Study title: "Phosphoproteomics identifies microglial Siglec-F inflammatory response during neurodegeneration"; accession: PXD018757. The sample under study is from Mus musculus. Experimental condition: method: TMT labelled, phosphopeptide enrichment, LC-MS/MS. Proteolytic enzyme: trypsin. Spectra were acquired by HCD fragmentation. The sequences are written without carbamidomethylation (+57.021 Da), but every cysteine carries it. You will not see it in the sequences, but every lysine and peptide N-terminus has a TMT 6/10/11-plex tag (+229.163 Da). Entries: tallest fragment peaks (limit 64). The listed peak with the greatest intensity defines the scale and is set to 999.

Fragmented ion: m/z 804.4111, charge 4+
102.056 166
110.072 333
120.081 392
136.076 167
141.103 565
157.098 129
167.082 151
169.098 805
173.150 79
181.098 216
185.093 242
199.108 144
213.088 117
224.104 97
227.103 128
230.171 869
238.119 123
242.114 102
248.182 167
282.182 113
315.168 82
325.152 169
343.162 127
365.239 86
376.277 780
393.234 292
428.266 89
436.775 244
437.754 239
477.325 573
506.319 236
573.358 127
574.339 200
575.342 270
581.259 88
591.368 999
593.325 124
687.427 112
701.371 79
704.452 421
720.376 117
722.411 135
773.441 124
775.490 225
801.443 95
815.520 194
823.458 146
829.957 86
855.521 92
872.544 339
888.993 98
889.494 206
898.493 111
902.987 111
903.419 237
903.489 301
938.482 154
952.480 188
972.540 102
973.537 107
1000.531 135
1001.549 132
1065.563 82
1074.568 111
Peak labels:
y1 +K 376.277
y2 +T 477.325
y3 +N 591.368
y4 +L 704.452
y5 +A 775.490
y6 +P 872.544
y6^2 436.775
b1 +Y 393.234
b2 +L 506.319
y3-18 573.358
y3-17 574.339
y4-17 687.427
y6-17 855.521
y6-17^2 428.266
y15-98^2 1001.549
b3-98 575.342
b4-98 722.411
b5-98 823.458
b5-18 903.419
a1 365.239
int(PA-28) 141.103
int(PS-28) 157.098
int(PS-18) 167.082
int(PA) 169.098
int(TP-18) 181.098
int(PS) 185.093
int(TP) 199.108
int(PSG-18) 224.104
int(PE) 227.103
int(PSG) 242.114
int(PAL) 282.182
imm E 102.056
imm F 120.081
imm Y 136.076
whole tag 230.171
Suggested sequence: YLS(ph)FTPPEKDGFPSGT(ph)PALNTK
ID confidence: 40%
Next best: YLS(ph)FTPPEKDGFPS(ph)GTPALNTK (30%); YLS(ph)FT(ph)PPEKDGFPSGTPALNTK (25%)
Too few site-determining ions to place the modification firmly.
Protein match: Serine/threonine-protein kinase PAK 2 (Pak2, Q8CIN4)
Position in protein: 139-160